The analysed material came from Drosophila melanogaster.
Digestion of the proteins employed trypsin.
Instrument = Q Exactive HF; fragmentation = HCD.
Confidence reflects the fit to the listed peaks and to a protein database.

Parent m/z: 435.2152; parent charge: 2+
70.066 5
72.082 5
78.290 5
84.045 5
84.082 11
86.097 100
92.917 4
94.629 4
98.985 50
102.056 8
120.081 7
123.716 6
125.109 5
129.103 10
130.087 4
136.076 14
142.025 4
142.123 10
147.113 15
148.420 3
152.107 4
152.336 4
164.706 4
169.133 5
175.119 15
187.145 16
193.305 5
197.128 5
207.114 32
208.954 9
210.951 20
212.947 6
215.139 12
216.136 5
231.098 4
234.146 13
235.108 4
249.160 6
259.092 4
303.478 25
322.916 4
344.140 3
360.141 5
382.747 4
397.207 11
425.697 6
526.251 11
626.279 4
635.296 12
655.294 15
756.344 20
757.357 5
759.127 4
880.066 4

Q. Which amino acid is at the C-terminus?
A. Lysine (K)

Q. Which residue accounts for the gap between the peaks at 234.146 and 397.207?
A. The difference is 163.061, which corresponds to tyrosine (Y), residue mass 163.063.

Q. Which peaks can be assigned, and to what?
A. y1+ (147.113) | y2+ (234.146) | y3+ (397.207) | y4+ (526.251) | y5+ (655.294) | y6+ (756.344) | b2+ (215.139) | y1-H2O+ (129.103) | y1-NH3+ (130.087) | y2-H2O+ (216.136) | b2-H2O+ (197.128) | a2+ (187.145) | internal-TE (231.098) | internal-EE (259.092) | internal-TEE (360.141) | imm E-H2O (84.045) | imm K-NH3 (84.082) | imm L/I (86.097) | imm E (102.056) | imm Y (136.076)

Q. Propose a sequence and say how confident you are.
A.
- LTEEYSK 0.99

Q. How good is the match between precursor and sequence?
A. The mass error is -2.3 ppm, as the calculated m/z is 435.2162.

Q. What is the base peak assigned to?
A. m/z 86.097 corresponds to imm L/I, i.e. the immonium ion of leucine or isoleucine.

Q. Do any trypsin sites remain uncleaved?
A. Missed sites: 0.